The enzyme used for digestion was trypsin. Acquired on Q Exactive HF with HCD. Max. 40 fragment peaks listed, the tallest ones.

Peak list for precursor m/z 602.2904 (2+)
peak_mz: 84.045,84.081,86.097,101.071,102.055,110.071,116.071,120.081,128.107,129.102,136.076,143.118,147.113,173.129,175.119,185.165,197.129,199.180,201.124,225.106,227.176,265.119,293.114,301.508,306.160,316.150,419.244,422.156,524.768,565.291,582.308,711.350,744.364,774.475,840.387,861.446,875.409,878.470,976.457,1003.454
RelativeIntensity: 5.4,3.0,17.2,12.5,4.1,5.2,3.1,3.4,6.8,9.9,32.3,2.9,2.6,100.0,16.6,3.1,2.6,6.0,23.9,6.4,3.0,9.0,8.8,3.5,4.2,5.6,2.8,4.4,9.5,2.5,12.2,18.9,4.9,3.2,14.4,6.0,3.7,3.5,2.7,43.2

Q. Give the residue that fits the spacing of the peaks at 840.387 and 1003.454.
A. Gap of 163.067 observed, consistent with residue mass 163.063 for tyrosine (Y).

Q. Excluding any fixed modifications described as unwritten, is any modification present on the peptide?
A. No reportable modification.

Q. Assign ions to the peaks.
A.
E-H2O immonium	84.045
L/I immonium	86.097
E immonium	102.055
Y immonium	136.076
a2+	173.129
y1+	175.119
b2+	201.124
internal YE-CO	265.119
internal YE	293.114
y2+	306.160
y3+	419.244
internal YEE	422.156
y4+	582.308
y5+	711.350
y6+	840.387
y7+	1003.454

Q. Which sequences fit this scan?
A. TVYEEYLMR
Confidence: confident
Alternative assignments: n/a